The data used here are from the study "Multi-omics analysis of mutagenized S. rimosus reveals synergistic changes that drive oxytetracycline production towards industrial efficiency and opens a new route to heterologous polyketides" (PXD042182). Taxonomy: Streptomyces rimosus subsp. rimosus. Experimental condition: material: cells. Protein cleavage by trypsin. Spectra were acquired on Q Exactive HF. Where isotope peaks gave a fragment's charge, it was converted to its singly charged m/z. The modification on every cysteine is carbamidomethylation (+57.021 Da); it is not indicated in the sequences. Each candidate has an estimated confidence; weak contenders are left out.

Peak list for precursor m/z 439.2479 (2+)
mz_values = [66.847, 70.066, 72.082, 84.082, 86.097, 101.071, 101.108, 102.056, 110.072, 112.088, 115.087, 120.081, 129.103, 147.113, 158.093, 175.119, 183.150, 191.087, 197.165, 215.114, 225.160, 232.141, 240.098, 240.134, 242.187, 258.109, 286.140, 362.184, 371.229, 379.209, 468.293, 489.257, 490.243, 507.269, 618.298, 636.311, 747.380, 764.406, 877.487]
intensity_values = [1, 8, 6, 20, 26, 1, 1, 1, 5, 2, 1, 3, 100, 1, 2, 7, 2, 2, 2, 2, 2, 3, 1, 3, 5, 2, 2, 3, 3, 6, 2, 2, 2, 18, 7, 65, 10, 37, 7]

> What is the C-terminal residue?
Arginine, i.e. R.

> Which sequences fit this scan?
1. LKEQFGR (prob. 99%)

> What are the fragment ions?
{"imm(K-NH3)": 84.082, "imm(L/I)": 86.097, "imm(Q)": 101.071, "imm(K)": 101.108, "imm(E)": 102.056, "imm(R-NH3)": 112.088, "imm(F)": 120.081, "y1-NH3": 158.093, "y1": 175.119, "y2-NH3": 215.114, "b2-NH3": 225.160, "y2": 232.141, "internal EQ-H2O": 240.098, "b2": 242.187, "internal EQ": 258.109, "y3-NH3": 362.184, "b3": 371.229, "y3": 379.209, "y4-H2O": 489.257, "y4-NH3": 490.243, "y4": 507.269, "y5-H2O": 618.298, "y5": 636.311, "y6-NH3": 747.380, "y6": 764.406, "prec": 877.487}

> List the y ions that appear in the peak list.
y1, y2, y3, y4, y5 and y6.

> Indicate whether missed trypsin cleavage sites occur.
After K2; 1 in total.

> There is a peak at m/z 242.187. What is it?
m/z 242.187 represents b2, namely the first 2 residues (LK), charge 1+.

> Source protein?
Antitoxin (SRIMR7_35075, A0ABY3ZG11), residues 48 to 54.